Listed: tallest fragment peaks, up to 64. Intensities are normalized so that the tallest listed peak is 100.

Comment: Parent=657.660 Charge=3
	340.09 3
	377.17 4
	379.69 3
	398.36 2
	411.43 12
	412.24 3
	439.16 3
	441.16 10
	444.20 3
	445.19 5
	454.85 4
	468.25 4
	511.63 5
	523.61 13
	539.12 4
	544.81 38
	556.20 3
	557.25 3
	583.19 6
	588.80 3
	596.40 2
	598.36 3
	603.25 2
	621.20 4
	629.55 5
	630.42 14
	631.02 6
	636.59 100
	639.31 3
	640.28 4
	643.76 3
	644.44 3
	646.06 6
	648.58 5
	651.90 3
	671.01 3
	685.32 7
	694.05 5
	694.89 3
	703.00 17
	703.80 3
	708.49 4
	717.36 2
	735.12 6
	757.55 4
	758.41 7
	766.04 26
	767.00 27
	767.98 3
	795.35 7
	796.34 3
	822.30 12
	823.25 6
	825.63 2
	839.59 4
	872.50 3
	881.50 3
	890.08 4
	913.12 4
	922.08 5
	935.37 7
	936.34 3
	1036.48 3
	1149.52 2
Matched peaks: 441.16 is y3, 556.20 is y4, 685.32 is y5, 822.30 is y6, 411.43 is y6++, 935.37 is y7, 588.80 is y9++, 703.00 is y11++, 767.00 is y12++, 544.81 is y13+++, 340.09 is b3, 439.16 is b4, 795.35 is b7, 1036.48 is b9, 1149.52 is b10, 643.76 is b11++, 766.04 is b13++, 523.61 is y8-NH3++ or y8-H2O++, 796.34 is b7 13C, 823.25 is y6 13C, 936.34 is y7 13C
Proposed peptides:
1) [Gln->pyro-Glu]-QIDVKNNLQIHEDFM[Oxidation]K, very strong, 99%
Modified residues: cyclisation to pyroglutamate on the N-terminus and oxidation on M15
Chemical formula: C86H135N23O28S
Intensity explained: 44%
Backbone bonds with an ion: 9 of 15
Stretches of unproven order: Q1-D3, L8-Q9, F14-K16

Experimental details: Sample conditions: run type: standard; material: synthetic tryptic peptide pool. Setup: Orbitrap Fusion ETD, CID. Fragment m/z values are accurate only to about 0.5. Material: synthetic peptides.